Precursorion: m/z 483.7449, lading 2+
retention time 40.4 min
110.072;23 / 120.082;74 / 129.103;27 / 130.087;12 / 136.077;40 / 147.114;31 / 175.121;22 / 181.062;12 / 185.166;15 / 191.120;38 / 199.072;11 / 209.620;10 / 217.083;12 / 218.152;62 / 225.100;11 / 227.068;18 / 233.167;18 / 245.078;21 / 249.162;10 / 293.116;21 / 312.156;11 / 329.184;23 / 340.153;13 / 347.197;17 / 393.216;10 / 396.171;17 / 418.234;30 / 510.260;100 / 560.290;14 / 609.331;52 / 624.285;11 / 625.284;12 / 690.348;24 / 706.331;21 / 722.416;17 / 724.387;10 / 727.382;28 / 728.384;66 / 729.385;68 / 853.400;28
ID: EDLVYQ(+0.98)AK
Estimated confidence: almost certain
Mods: deamidation on Q6 | Elemental formula: C43H67N9O16 | Calculated mass: 965.4706 Da | Precursor mass error: +4.8 ppm | Bonds covered: 6 of 7 | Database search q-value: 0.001 | Source protein: 14-3-3 protein epsilon (YWHAE, P62258) | Residues: 5-12 | Observed mass: 965.475 Da | Order not fixed by the main ion series: E1-D2
Peak annotations: y1 = 147.11, y2 = 218.15, y3 = 347.20, y4 = 510.26, y5 = 609.33, y6 = 722.42, b2 = 245.08, y1-H2O = 129.10, y1-NH3 = 130.09, y3-H2O = 329.18, b2-H2O = 227.07, b3-H2O = 340.15, a2 = 217.08, Y immonium = 136.08

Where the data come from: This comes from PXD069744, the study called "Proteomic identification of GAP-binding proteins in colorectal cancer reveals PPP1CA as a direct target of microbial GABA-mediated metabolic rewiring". Organism of origin: Homo sapiens. The sample: strain: RKO; material: cell lysate; health: colorectal cancer; treatment: glyceraldehyde 3-phosphate. Digestion protease: trypsin. Measured on Orbitrap Fusion Lumos (HCD).